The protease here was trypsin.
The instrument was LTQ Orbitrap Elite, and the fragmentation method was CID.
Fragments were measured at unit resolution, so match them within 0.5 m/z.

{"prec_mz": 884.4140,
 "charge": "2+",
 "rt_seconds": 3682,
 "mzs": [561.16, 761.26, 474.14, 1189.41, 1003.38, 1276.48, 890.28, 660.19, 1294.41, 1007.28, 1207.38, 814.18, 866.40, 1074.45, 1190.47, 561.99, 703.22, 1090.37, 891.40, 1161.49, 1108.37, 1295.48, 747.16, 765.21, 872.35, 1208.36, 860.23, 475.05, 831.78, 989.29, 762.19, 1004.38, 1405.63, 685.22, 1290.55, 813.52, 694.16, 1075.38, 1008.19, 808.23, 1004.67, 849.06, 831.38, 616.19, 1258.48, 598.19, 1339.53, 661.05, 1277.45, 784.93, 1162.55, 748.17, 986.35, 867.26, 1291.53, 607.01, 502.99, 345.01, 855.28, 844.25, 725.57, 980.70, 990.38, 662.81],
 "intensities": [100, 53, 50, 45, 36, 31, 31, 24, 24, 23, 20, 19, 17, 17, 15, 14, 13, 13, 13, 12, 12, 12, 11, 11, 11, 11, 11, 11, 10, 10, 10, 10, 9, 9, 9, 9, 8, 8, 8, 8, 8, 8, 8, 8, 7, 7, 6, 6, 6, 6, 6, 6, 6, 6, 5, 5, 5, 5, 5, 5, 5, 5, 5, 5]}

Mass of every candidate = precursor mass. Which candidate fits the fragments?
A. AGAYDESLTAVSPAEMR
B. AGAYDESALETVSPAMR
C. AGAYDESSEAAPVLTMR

Answer B: AGAYDESALETVSPAMR.

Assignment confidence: 99%
Peak labels:
* 561.16 = y5
* 761.26 = y7
* 474.14 = y4
* 1189.41 = b12-18
* 1003.38 = y9
* 1276.48 = b13-18
* 890.28 = y8
* 660.19 = y6
* 1294.41 = b13
* 1007.28 = b10
* 1207.38 = b12
* 1074.45 = y10
* 1190.47 = b12-18 iso1
* 561.99 = y5 iso1
* 703.22 = y13(2+)
* 1090.37 = b11-18
* 891.40 = y8 iso1
* 1161.49 = y11
* 1108.37 = b11
* 1295.48 = b13 iso1
* 747.16 = b8-18
* 765.21 = b8
* 872.35 = y8-18
* 1208.36 = b12 iso1
* 860.23 = b9-18
* 475.05 = y4 iso1
* 989.29 = b10-18
* 762.19 = y7 iso1
* 1004.38 = y9 iso1
* 1405.63 = y13
* 1290.55 = y12
* 694.16 = b7
* 1075.38 = y10 iso1
* 1008.19 = b10 iso1
* 849.06 = y16(2+)
* 661.05 = y6 iso1
* 784.93 = y14(2+)
* 1162.55 = y11 iso1
* 986.35 = y9-17
* 1291.53 = y12 iso1
* 607.01 = b6
* 345.01 = b4-18
* 990.38 = b10-18 iso1